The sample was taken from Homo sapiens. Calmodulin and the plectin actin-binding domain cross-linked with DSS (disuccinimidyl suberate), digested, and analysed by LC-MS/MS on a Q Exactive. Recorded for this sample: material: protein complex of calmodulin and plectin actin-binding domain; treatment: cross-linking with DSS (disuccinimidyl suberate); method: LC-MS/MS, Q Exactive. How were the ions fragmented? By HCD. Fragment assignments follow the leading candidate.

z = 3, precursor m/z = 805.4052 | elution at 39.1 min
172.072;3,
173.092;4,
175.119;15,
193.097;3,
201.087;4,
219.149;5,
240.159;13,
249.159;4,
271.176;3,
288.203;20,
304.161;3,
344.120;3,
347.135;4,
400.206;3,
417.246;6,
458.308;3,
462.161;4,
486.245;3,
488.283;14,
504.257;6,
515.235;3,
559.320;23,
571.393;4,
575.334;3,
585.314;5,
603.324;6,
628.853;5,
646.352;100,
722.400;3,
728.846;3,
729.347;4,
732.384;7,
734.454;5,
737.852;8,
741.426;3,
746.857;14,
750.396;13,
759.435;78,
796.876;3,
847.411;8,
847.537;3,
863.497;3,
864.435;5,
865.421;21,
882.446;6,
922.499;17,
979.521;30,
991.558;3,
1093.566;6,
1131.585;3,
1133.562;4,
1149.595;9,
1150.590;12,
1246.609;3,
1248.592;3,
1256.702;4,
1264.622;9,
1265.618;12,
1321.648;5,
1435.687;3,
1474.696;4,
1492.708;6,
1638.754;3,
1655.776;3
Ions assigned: 172.072 int(GN), 173.092 int(EA-CO), 175.119 y1, 201.087 int(EA), 271.176 y2-NH3, 288.203 y2, 344.120 int(DGNG), 417.246 y3, 486.245 b4-H2O, 488.283 y4, 504.257 b4, 559.320 y5, 646.352 y6, 737.852 b13-H2O^2+, 741.426 b6-H2O, 746.857 b13^2+, 759.435 b6, 922.499 y8, 979.521 y9, 1093.566 y10, 1131.585 b9-H2O, 1133.562 y11-NH3, 1149.595 b9, 1150.590 y11, 1246.609 b10-H2O, 1248.592 y12-NH3, 1264.622 b10, 1265.618 y12, 1321.648 b11, 1435.687 b12, 1474.696 b13-H2O, 1492.708 b13, 1638.754 b14-NH3, 1655.776 b14
Peptide candidates:
  REAFRVFDKDGNGYISAAELR: 90%
PTMs: none
Formula: C106H164N32O33
Calculated mass: 2413.2139 Da
Explained intensity: 73%
Precursor neutral mass: 2413.194 Da
Order taken from the database: R1-F4, R5-V6, F7-K9